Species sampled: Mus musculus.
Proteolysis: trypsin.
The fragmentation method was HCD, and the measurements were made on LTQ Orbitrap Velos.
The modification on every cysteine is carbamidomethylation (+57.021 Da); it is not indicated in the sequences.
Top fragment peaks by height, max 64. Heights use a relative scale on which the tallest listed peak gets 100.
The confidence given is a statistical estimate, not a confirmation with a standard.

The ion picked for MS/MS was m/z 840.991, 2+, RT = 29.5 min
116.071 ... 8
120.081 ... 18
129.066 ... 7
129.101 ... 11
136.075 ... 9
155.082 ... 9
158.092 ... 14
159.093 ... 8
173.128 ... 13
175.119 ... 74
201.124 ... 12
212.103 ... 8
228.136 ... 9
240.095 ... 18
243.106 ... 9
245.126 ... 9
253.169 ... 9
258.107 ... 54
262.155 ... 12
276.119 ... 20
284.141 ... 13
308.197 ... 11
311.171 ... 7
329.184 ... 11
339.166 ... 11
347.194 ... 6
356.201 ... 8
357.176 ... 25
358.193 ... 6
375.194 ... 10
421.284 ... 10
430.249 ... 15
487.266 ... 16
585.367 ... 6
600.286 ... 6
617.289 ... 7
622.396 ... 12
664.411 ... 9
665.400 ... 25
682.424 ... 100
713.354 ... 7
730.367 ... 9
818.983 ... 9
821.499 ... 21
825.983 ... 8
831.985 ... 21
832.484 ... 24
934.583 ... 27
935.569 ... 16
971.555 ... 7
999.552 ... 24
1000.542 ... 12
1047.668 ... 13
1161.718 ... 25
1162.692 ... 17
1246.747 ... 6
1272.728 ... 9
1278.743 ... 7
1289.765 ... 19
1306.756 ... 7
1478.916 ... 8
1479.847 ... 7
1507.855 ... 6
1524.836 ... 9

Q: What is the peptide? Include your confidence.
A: SSTVQNLLRPPIISR
Confidence in the match: very strong, 99%

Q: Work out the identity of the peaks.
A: y6 682.424 | y1 175.119 | b3-H2O 258.107 | y8-NH3 934.583 | y6-NH3 665.400 | y10-NH3 1161.718 | b4-H2O 357.176 | b9 999.552 | parent-NH3++ 832.484 | parent-H2O++ 831.985 | y7-NH3 821.499 | b3 276.119 | y11-NH3 1289.765 | y1-NH3 158.092 | y9-NH3 1047.668 | TV-CO internal 173.128 | TV internal 201.124 | y2 262.155 | PPI internal 308.197 | TVQ internal 329.184 | PPII internal 421.284 | b4 375.194 | y6-H2O 664.411 | y2-NH3 245.126 | QN internal 243.106 | VQ internal 228.136 | b7 730.367 | b7-NH3 713.354 | b6 617.289 | TVQ-H2O internal 311.171 | b12 1306.756 | a4 347.194 | y5 585.367

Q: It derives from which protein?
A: Retinoschisin (Rs1, Q9Z1L4), residues 183 to 197.